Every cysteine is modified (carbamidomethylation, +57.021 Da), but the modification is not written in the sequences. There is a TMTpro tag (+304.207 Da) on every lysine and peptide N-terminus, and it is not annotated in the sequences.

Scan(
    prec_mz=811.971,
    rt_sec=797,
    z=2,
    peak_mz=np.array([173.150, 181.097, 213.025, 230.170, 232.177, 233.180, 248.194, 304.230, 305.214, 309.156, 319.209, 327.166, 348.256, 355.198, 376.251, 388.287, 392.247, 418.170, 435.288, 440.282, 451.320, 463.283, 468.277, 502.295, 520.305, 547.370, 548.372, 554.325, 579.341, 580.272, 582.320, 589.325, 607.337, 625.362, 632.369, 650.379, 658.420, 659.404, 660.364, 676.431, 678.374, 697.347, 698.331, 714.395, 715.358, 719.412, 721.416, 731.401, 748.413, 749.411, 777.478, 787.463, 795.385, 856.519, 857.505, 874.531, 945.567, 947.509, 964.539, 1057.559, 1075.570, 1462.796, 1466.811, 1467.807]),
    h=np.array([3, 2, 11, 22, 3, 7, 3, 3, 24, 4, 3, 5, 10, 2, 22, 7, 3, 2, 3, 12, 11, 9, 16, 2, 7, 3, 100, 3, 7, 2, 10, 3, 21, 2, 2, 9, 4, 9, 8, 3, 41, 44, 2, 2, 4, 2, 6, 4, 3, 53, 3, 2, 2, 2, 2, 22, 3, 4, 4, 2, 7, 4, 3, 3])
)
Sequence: ASGSAAPTQPK
Estimated probability: 0.99
Calculated mass: 1621.9285 Da
Bond coverage: 10 of 10
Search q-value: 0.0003
Species: Rattus norvegicus
Measured neutral mass: 1621.927 Da
Identified fragments: [(451.320, "y1"), (548.372, "y2"), (676.431, "y3"), (777.478, "y4"), (874.531, "y5"), (945.567, "y6"), (376.251, "b1"), (463.283, "b2"), (520.305, "b3"), (607.337, "b4"), (678.374, "b5"), (749.411, "b6"), (947.509, "b8"), (1075.570, "b9"), (658.420, "y3-H2O"), (659.404, "y3-NH3"), (856.519, "y5-H2O"), (857.505, "y5-NH3"), (502.295, "b3-H2O"), (589.325, "b4-H2O"), (660.364, "b5-H2O"), (731.401, "b6-H2O"), (1057.559, "b9-H2O"), (348.256, "a1"), (435.288, "a2"), (579.341, "a4"), (650.379, "a5"), (721.416, "a6"), (309.156, "internal PTQ-H2O"), (327.166, "internal PTQ"), (305.214, "intact tag")]

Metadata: The sample derives from Rattus norvegicus. Experimental condition: material: whole brain. Digestion was done with trypsin. Spectra were acquired by HCD fragmentation; the instrument was Orbitrap Fusion.